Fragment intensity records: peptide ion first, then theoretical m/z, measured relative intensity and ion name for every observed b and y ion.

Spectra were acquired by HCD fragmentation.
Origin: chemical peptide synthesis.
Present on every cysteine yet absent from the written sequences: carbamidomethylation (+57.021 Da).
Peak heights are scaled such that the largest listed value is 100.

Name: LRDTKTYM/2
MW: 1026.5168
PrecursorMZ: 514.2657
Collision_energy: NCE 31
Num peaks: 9
150.058 31 y1
313.122 85 y2
358.208 23 b6++
385.219 31 b3
439.740 100 b7++
486.267 8 b4
614.362 100 b5
715.410 46 b6
878.473 15 b7

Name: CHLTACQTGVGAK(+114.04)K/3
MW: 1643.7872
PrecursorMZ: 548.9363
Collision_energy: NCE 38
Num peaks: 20
147.113 9 y1
230.648 2 y3++
292.136 5 b5++
298.097 59 b2
308.692 2 y5++
372.152 6 b6++
389.251 47 y2
411.181 38 b3
460.288 30 y3
486.705 4 b8++
512.229 26 b4
517.309 100 y4
583.266 52 b5
616.378 36 y5
673.399 65 y6
743.296 28 b6
774.447 28 y7
871.355 9 b7
902.505 2 y8
1029.424 6 b9

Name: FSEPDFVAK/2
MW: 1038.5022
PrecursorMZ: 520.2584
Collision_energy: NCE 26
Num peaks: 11
147.113 16 y1
218.150 7 y2
235.108 25 b2
317.218 4 y3
338.687 5 y6++
364.150 7 b3
464.287 7 y4
579.314 3 y5
676.366 100 y6
805.409 34 y7
892.441 44 y8

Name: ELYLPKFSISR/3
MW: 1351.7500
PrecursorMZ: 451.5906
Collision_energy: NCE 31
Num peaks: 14
175.119 10 y1
243.134 3 b2
262.151 7 y2
369.219 15 y6++
375.235 7 y3
406.197 1 b3
417.745 100 y7++
462.267 19 y4
474.287 21 y8++
555.819 10 y9++
609.336 55 y5
612.361 1 y10++
737.430 12 y6
834.483 23 y7

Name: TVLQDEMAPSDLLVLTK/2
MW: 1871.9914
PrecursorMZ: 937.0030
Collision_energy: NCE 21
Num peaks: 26
147.113 2 y1
201.123 11 b2
248.160 6 y2
314.207 7 b3
361.245 15 y3
442.266 7 b4
460.313 5 y4
557.293 7 b5
573.397 3 y5
686.336 9 b6
686.481 2 y6
780.403 18 y14++
817.376 14 b7
836.945 41 y15++
888.413 27 b8
985.593 100 y9
1056.630 46 y10
1187.670 22 y11
1300.609 3 b12
1316.713 12 y12
1413.693 4 b13
1431.740 25 y13
1512.761 5 b14
1559.799 5 y14
1625.845 3 b15
1672.883 3 y15

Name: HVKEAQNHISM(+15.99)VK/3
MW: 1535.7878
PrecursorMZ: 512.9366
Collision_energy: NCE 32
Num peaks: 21
147.113 24 y1
237.135 84 b2
246.181 8 y2
365.699 16 y6++
393.217 3 y3
422.721 8 y7++
472.738 38 b8++
480.249 43 y4
522.269 11 y9++
529.281 14 b9++
572.797 8 b10++
586.790 14 y10++
593.333 38 y5
646.314 16 b11++
650.838 100 y11++
693.368 3 b6
695.848 8 b12++
700.372 41 y12++
730.392 14 y6
807.411 14 b7
844.435 8 y7

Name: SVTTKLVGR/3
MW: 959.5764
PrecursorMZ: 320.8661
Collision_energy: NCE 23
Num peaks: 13
175.119 2 y1
187.108 12 b2
222.650 1 y4++
232.140 8 y2
286.698 16 y5++
331.209 18 y3
337.221 12 y6++
387.745 100 y7++
393.740 4 b8++
437.279 6 y8++
444.293 31 y4
572.388 23 y5
673.436 3 y6

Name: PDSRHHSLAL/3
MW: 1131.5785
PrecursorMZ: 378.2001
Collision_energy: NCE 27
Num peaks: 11
132.102 59 y1
203.139 21 y2
213.087 7 b2
365.673 16 b6++
409.189 82 b7++
460.757 100 y8++
465.731 57 b8++
501.249 50 b9++
518.270 10 y9++
593.279 15 b5
730.338 4 b6